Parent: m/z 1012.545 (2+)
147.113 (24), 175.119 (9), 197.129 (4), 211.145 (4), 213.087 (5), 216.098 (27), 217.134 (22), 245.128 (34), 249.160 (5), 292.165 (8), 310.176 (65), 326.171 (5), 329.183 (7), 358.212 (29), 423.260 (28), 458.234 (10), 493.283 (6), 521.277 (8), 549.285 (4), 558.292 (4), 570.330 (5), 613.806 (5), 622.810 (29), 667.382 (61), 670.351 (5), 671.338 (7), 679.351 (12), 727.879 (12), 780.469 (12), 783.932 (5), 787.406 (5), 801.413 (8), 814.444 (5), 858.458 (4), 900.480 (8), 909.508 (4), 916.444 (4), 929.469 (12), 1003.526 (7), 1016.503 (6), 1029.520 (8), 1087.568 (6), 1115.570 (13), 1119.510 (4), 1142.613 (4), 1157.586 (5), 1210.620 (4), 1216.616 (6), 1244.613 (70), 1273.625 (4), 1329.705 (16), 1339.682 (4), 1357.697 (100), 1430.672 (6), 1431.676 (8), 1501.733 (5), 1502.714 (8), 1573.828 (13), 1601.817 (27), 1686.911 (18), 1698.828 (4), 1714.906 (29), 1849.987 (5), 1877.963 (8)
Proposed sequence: SQIESIRDSVELPFLYK (confidence 90%)
PTMs: none
Chemical formula: C92H146N22O29
Intensity explained: 86%
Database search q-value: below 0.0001
Protein's organism: Frankia alni
Measured neutral mass: 2023.075 Da
Peak identities: 147.11 -> y1, 310.18 -> y2, 423.26 -> y3, 570.33 -> y4, 667.38 -> y5, 780.47 -> y6, 909.51 -> y7, 783.93 -> y13^2+, 216.10 -> b2, 329.18 -> b3, 814.44 -> b7, 929.47 -> b8, 1016.50 -> b9, 1115.57 -> b10, 558.29 -> b10^2+, 1244.61 -> b11, 622.81 -> b11^2+, 1357.70 -> b12, 679.35 -> b12^2+, 727.88 -> b13^2+, 1601.82 -> b14, 801.41 -> b14^2+, 1714.91 -> b15, 1877.96 -> b16, 292.17 -> y2-H2O, 549.29 -> b10-H2O^2+, 613.81 -> b11-H2O^2+, 1339.68 -> b12-H2O, 670.35 -> b12-H2O^2+, 1087.57 -> a10, 1216.62 -> a11, 1329.71 -> a12, 1573.83 -> a14, 1686.91 -> a15, 1003.53 -> precursor-H2O^2+, 211.15 -> internal LP, 217.13 -> internal PF-CO, 245.13 -> internal PF, 358.21 -> internal LPF, 458.23 -> internal RDSV, 521.28 -> internal PFLY

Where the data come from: In terms of species, the sample is from Frankia alni ACN14a. Sample conditions: strain: ACN14a. The protein sample was treated with trypsin for digestion. Note that the instrument was Q Exactive.